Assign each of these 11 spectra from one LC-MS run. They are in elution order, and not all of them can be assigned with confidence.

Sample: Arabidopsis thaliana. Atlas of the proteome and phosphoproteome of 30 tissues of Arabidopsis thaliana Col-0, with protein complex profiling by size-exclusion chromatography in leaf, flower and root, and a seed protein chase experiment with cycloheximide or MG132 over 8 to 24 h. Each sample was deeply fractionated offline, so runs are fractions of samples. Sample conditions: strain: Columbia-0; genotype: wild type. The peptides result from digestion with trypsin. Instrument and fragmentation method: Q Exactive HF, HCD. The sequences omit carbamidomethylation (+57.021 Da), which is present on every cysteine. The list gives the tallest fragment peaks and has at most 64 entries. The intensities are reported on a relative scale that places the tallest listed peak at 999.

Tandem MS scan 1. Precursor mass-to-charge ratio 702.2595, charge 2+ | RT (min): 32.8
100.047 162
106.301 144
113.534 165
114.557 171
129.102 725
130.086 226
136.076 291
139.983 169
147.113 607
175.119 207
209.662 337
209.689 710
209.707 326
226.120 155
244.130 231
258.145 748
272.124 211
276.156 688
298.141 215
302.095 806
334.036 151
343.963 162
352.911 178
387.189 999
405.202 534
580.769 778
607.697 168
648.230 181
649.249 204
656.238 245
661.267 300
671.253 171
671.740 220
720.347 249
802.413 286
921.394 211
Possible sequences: none found

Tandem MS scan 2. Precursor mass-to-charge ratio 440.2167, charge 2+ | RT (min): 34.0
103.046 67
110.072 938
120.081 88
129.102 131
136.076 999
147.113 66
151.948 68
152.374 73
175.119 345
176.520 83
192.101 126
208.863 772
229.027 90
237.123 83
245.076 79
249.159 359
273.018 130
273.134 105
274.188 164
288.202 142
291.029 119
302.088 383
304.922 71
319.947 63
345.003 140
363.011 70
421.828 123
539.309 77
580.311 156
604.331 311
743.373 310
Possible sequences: none found

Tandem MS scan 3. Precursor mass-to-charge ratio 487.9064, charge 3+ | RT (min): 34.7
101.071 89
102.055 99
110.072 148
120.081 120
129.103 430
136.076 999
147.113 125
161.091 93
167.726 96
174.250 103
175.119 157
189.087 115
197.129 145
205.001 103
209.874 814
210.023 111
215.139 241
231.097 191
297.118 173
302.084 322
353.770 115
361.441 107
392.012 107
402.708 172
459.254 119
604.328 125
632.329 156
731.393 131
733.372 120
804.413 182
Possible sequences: {"EGQTEIAEAEKEK": 0.90}
Monoisotopic mass: 1460.6995 Da
Matched intensity: 27%
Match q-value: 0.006
Ion assignments:
101.071 89 "imm(Q)"
102.055 99 "a1"
110.072 148 "none"
120.081 120 "none"
129.103 430 "y1-H2O"
136.076 999 "none"
147.113 125 "y1"
161.091 93 "none"
167.726 96 "none"
174.250 103 "none"
175.119 157 "none"
189.087 115 "none"
197.129 145 "none"
205.001 103 "none"
209.874 814 "none"
210.023 111 "none"
215.139 241 "none"
231.097 191 "none"
297.118 173 "b3-H2O"
302.084 322 "none"
353.770 115 "none"
361.441 107 "none"
392.012 107 "none"
402.708 172 "y7^2"
459.254 119 "y8^2"
604.328 125 "y5"
632.329 156 "none"
731.393 131 "none"
733.372 120 "y6"
804.413 182 "y7"

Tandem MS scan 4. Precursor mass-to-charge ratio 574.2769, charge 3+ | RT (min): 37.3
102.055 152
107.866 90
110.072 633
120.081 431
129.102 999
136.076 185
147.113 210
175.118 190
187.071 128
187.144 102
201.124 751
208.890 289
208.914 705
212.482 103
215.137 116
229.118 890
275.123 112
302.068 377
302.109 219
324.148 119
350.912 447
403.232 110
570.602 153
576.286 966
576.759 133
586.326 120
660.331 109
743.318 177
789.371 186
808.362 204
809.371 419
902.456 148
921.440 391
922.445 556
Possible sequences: no confident match

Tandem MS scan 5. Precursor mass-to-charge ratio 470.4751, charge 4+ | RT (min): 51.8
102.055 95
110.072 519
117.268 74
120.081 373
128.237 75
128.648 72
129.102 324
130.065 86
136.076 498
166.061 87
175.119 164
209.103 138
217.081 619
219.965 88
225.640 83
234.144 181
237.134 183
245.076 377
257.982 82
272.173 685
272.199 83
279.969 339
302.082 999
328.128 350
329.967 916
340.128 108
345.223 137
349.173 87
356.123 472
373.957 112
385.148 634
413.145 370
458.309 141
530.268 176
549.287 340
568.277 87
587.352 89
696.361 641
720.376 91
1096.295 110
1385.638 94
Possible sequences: no peptide assigned

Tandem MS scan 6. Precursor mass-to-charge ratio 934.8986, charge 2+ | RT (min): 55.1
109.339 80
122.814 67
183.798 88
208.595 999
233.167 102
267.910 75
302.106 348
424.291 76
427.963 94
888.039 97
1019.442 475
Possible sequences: {"IFNSDGSEPEMCGNGVR": 0.60, "something unlisted": 0.40}
Ion assignments:
109.339 80 "none"
122.814 67 "none"
183.798 88 "none"
208.595 999 "none"
233.167 102 "a2"
267.910 75 "none"
302.106 348 "none"
424.291 76 "none"
427.963 94 "none"
888.039 97 "none"
1019.442 475 "y9"

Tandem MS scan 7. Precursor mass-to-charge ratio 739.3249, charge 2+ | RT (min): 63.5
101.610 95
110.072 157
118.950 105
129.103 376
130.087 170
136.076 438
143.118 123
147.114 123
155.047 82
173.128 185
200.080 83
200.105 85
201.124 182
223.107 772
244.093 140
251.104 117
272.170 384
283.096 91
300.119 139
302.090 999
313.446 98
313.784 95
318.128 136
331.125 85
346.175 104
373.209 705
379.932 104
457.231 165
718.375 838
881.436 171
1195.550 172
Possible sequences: no confident match

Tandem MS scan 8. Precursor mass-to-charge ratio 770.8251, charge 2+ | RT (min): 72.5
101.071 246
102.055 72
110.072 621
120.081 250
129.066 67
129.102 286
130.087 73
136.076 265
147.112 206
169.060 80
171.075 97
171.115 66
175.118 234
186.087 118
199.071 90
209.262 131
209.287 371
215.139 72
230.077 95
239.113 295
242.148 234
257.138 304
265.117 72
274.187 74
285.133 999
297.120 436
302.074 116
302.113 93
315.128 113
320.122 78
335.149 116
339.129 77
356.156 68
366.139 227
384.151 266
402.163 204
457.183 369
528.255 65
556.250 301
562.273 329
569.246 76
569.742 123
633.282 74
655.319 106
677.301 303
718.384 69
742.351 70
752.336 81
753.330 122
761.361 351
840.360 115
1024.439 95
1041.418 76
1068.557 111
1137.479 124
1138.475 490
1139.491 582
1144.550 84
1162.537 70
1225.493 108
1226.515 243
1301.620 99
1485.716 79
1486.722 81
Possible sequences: unidentified

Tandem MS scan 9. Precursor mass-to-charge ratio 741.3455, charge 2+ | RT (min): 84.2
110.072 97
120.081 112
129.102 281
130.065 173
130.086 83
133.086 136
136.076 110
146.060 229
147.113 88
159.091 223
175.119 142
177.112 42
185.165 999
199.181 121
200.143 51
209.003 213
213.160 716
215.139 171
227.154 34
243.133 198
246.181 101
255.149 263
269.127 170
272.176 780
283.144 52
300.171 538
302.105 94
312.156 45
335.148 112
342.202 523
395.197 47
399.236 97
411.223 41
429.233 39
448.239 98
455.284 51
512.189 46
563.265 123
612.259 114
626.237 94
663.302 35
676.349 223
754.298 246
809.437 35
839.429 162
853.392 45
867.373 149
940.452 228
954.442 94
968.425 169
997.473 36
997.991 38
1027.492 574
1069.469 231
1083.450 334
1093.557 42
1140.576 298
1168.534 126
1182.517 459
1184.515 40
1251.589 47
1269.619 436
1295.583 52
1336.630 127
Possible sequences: not identified
Part of the spectrum fits: VIELSTYIDSDVK (2+), giving y1 147.113, b2 213.160, y2 246.181, b3 342.202, y4 448.239, b4 455.284, y5 563.265, y6 676.349, y9 1027.492, y10 1140.576, y11 1269.619

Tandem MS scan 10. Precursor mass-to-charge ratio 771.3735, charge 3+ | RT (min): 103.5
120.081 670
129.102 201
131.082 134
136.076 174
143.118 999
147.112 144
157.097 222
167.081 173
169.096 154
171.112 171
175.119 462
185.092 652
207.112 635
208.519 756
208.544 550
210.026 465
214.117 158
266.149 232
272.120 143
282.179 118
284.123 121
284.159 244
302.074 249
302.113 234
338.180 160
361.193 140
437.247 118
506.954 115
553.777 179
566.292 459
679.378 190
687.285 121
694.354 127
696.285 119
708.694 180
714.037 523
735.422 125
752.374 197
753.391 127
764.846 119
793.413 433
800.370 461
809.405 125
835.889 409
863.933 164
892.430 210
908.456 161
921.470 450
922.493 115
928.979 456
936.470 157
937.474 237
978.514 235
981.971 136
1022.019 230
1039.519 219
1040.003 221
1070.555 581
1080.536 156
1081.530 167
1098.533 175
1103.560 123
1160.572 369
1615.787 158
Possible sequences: {"SAPSSVLAAFVDDDKIGFDSDR": 0.90}
Monoisotopic mass: 2311.0968 Da
Matched intensity: 17%
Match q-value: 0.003
Ion assignments:
120.081 670 "imm(F)"
129.102 201 "none"
131.082 134 "a2"
136.076 174 "none"
143.118 999 "none"
147.112 144 "none"
157.097 222 "none"
167.081 173 "none"
169.096 154 "none"
171.112 171 "none"
175.119 462 "y1"
185.092 652 "none"
207.112 635 "none"
208.519 756 "none"
208.544 550 "none"
210.026 465 "none"
214.117 158 "none"
266.149 232 "none"
272.120 143 "none"
282.179 118 "none"
284.123 121 "none"
284.159 244 "none"
302.074 249 "none"
302.113 234 "none"
338.180 160 "none"
361.193 140 "none"
437.247 118 "none"
506.954 115 "none"
553.777 179 "none"
566.292 459 "none"
679.378 190 "none"
687.285 121 "none"
694.354 127 "none"
696.285 119 "none"
708.694 180 "none"
714.037 523 "none"
735.422 125 "none"
752.374 197 "b15^2"
753.391 127 "none"
764.846 119 "y13^2"
793.413 433 "none"
800.370 461 "y14^2"
809.405 125 "none"
835.889 409 "y15^2"
863.933 164 "none"
892.430 210 "y16^2"
908.456 161 "none"
921.470 450 "none"
922.493 115 "none"
928.979 456 "none"
936.470 157 "none"
937.474 237 "y8"
978.514 235 "none"
981.971 136 "none"
1022.019 230 "none"
1039.519 219 "none"
1040.003 221 "none"
1070.555 581 "none"
1080.536 156 "none"
1081.530 167 "none"
1098.533 175 "none"
1103.560 123 "none"
1160.572 369 "none"
1615.787 158 "none"

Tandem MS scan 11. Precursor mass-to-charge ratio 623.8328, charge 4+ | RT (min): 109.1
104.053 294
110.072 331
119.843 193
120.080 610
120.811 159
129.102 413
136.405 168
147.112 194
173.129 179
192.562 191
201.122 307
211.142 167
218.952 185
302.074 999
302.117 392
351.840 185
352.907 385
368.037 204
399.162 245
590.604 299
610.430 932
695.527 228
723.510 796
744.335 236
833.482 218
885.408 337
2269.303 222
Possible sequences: {"KLVVLGIPWDIDSDGLKDYMSK": 0.60, "something unlisted": 0.40}
Ion assignments:
104.053 294 "imm(M)"
110.072 331 "none"
119.843 193 "none"
120.080 610 "none"
120.811 159 "none"
129.102 413 "y1-H2O"
136.405 168 "none"
147.112 194 "y1"
173.129 179 "none"
192.562 191 "none"
201.122 307 "none"
211.142 167 "none"
218.952 185 "none"
302.074 999 "none"
302.117 392 "none"
351.840 185 "none"
352.907 385 "none"
368.037 204 "none"
399.162 245 "PWD internal"
590.604 299 "y15^3"
610.430 932 "b6"
695.527 228 "none"
723.510 796 "b7"
744.335 236 "none"
833.482 218 "none"
885.408 337 "y15^2"
2269.303 222 "none"